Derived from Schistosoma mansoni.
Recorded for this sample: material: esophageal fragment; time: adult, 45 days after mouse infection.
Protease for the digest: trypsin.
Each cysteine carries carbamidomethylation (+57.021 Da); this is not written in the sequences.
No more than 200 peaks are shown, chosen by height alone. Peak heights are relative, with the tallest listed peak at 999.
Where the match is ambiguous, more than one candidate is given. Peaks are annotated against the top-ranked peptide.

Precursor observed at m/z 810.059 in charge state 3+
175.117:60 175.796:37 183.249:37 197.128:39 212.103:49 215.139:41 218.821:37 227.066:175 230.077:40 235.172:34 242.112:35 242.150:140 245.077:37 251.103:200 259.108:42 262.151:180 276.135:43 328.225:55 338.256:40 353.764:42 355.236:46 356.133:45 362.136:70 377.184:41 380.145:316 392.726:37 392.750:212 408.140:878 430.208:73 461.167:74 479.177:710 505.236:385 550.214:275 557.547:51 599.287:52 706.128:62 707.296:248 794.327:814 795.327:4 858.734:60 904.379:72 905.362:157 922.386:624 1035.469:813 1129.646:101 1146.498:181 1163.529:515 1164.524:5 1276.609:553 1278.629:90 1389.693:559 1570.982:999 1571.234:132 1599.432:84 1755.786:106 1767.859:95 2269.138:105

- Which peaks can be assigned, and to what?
  y1 +R = 175.117 | y2 +S = 262.151 | y4 +NE = 505.236 | y6 +SD = 707.296 | y7 +S = 794.327 | y8 +Q = 922.386 | y9 +L = 1035.469 | y10 +Q = 1163.529 | y11 +L = 1276.609 | y12 +L = 1389.693 | b2 +(ac)-SD = 245.077 | b3 +Y = 408.140 | b4 +A = 479.177 | b5 +A = 550.214 | y8-H2O = 904.379 | y8-NH3 = 905.362 | y10-NH3 = 1146.498 | b2-H2O = 227.066 | b4-H2O = 461.167 | a3 = 380.145 | internal-TL-H2O = 197.128 | internal-TL = 215.139 | internal-DN = 230.077 | internal-LQ = 242.150 | internal-FQ = 276.135 | internal-TLL = 328.225 | internal-LLQ = 355.236 | internal-FQT = 377.184 | y7 13C = 795.327 | y10 13C = 1164.524

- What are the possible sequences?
  (ac)-SDYAAFQTLLLQLQSSDNESR - 99%